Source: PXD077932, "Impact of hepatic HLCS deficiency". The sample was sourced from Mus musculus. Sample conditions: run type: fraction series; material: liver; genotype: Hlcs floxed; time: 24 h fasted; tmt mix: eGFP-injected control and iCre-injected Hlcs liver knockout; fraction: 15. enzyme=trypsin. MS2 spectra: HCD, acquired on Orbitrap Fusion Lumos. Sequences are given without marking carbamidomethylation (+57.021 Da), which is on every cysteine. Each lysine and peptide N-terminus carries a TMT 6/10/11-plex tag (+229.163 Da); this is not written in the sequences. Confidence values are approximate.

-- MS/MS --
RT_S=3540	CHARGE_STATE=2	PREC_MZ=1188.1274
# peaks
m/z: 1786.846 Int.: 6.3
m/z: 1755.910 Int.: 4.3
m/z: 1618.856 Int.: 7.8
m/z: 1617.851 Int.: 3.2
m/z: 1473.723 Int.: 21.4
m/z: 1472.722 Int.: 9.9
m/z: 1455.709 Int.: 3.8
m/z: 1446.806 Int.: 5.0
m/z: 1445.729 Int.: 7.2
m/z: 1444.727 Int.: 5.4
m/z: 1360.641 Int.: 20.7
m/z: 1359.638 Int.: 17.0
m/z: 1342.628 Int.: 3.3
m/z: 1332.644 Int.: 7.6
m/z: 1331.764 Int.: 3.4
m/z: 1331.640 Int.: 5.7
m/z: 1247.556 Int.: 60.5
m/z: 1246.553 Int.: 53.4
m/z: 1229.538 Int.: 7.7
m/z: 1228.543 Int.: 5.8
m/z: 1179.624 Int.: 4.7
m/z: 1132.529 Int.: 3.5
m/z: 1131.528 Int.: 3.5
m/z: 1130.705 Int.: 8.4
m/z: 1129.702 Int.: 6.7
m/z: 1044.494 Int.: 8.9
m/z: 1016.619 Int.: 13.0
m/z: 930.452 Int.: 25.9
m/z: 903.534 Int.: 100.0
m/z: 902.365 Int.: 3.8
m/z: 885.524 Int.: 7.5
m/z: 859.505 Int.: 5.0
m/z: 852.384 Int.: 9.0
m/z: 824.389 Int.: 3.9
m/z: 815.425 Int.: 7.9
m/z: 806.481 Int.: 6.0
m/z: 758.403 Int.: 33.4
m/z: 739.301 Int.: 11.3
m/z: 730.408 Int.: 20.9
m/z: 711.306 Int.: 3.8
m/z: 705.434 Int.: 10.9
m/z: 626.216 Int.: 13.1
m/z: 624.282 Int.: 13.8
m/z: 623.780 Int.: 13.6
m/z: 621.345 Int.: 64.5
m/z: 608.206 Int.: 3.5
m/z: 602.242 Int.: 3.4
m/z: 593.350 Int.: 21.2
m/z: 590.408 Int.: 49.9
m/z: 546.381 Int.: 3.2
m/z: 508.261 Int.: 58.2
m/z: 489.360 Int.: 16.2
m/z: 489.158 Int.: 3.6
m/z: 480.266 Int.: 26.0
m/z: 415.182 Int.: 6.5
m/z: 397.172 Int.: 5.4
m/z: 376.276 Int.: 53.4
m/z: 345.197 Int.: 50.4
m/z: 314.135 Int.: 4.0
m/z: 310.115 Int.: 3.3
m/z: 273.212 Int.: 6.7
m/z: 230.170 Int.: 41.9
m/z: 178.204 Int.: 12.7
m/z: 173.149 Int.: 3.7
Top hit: DYLHGDNSDIIPTDTIK 0.99
PTMs: only the fixed ones; Chemical formula: C99[13C]8H169N23[15N]2O35; Calculated monoisotopic mass: 2374.2422 Da; Mass error: -0.8 ppm; Share of listed intensity explained: 86%; From protein: Uricase (Uox, P25688); Position in protein: 56-72; Organism: Mus musculus; Measured neutral mass: 2374.240 Da; Residues whose order the peaks leave open: none
Interpreted peaks:
230.170  whole tag
310.115  int(HGD)
314.135  int(PTD)
345.197  b1
376.276  y1
415.182  int(PTDT)
480.266  a2
489.360  y2
508.261  b2
590.408  y3
593.350  a3
621.345  b3
623.780  b9²⁺
624.282  b9²⁺ 13C
705.434  y4
730.408  a4
758.403  b4
806.481  y5
815.425  b5
885.524  y6-H2O
903.534  y6
930.452  b6
1016.619  y7
1044.494  b7
1129.702  y8
1130.705  y8 13C
1131.528  b8
1132.529  b8 13C
1179.624  parent-NH3²⁺
1228.543  b9-H2O
1229.538  b9-NH3
1246.553  b9
1247.556  b9 13C
1331.640  a10
1331.764  y10
1332.644  a10 13C
1359.638  b10
1360.641  b10 13C
1444.727  a11
1445.729  a11 13C
1472.722  b11
1617.851  y13